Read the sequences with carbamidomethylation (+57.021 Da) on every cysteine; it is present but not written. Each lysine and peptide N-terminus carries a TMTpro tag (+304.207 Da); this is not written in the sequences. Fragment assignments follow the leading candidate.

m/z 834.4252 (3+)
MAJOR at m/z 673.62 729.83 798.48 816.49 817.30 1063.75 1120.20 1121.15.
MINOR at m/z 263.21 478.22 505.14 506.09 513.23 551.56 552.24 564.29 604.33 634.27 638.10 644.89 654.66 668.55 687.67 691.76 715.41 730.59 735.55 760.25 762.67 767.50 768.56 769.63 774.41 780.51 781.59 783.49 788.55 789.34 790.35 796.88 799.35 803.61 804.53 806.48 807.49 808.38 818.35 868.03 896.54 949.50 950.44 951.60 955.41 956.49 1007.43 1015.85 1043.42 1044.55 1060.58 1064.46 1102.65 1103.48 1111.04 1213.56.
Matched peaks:
263.21,y_2
604.33,y_5
767.50,y_6
1043.42,y_8
1213.56,y_10
808.38,b_4
955.41,b_5
1102.65,b_6
644.89,b_8(2+)
673.62,b_9(2+)
729.83,b_10(2+)
803.61,b_11(2+)
868.03,b_12(2+)
949.50,b_13(2+)
1007.43,b_14(2+)
1063.75,b_15(2+)
1120.20,b_16(2+)
790.35,b_4-H2O
1111.04,b_16-H2O(2+)
768.56,y_6 iso1
956.49,b_5 iso1
Ranking:
1) LFDQFFGEGLFEYDLLPF	very likely, 90%
Modifications: only the fixed ones
Calculated monoisotopic mass: 2500.2527 Da
Precursor mass error: +0.4 ppm
Matched intensity: 44%
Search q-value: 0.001
Stretches of unproven order: L1-Q4, G7-E8, P17-F18

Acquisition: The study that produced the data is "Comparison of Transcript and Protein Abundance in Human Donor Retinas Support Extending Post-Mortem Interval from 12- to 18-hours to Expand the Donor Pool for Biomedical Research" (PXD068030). organism=Homo sapiens. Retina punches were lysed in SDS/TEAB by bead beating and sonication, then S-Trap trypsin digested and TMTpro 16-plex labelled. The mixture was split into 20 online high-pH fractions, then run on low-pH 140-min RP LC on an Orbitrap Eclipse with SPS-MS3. The sample: material: retina (macular punch inferior to fovea); mixed in multiplex: post-mortem interval 12 h and 18 h, 7 donors; fraction: high pH fraction 33% acetonitrile. The proteins were cleaved with trypsin. Recorded with CID fragmentation (instrument: Orbitrap Eclipse). MS2 resolution: low (0.5 m/z tolerance).